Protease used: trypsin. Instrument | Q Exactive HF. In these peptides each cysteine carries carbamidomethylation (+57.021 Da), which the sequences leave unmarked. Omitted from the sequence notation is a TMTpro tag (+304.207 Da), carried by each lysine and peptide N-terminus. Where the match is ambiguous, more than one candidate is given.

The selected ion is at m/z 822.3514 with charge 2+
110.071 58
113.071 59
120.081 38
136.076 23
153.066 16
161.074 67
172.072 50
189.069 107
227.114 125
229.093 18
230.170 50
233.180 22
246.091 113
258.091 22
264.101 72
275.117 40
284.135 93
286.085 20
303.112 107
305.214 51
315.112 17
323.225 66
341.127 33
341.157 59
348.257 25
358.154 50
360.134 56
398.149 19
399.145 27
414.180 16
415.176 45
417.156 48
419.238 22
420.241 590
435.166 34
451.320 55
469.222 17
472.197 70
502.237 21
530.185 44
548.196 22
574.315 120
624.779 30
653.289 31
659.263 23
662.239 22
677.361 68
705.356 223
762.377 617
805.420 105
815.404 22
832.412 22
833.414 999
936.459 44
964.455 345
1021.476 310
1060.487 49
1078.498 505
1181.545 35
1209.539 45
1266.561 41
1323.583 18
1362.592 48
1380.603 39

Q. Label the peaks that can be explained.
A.
264.101: y3
435.166: y6
420.241: b1
574.315: b3
705.356: b4
762.377: b5
833.414: b6
964.455: b7
1021.476: b8
1078.498: b9
1209.539: b10
1266.561: b11
1323.583: b12
1380.603: b13
246.091: y3-H2O
303.112: y4-H2O
815.404: b6-H2O
1060.487: b9-H2O
1362.592: b13-H2O
677.361: a4
805.420: a6
936.459: a7
1181.545: a10
161.074: int. GM-CO
172.072: int. GGG
189.069: int. GM
414.180: int. PGMGA
305.214: intact tag

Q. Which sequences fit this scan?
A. DPGMGAMGGMGGGMGG - confident

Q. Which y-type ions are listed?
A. y3 and y6.

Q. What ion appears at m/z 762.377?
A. Identity of m/z 762.377: b5 - the first 5 residues (DPGMG), charge 1+.